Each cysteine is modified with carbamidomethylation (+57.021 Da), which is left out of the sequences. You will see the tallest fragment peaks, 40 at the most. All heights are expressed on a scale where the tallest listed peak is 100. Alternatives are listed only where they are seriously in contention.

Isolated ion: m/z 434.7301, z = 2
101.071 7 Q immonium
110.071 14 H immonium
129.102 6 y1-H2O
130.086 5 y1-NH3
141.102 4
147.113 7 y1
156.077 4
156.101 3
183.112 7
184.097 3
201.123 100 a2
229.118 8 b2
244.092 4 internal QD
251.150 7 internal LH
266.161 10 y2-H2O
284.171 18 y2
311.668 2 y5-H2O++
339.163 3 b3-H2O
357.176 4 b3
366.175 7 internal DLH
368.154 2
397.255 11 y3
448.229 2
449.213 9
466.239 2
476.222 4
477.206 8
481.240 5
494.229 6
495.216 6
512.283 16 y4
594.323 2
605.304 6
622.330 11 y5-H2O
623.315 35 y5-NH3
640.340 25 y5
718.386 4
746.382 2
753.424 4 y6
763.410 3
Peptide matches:
#1 DLQDLHK 99%
Modified residues: none
Molecular formula: C37H61N11O13
Calculated mass: 867.4450 Da
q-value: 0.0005
Measured neutral mass: 867.446 Da
Stretches of unproven order: none

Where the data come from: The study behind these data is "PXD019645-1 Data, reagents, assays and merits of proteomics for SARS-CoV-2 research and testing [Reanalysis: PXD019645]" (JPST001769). Cell line proteomes, likely fractionated for deep coverage and in part stable isotope labelled; LC-MS/MS on Orbitrap Fusion Lumos; reprocessed with MaxQuant. Proteins were digested with trypsin. Tandem mass spectra were obtained on Orbitrap Fusion Lumos.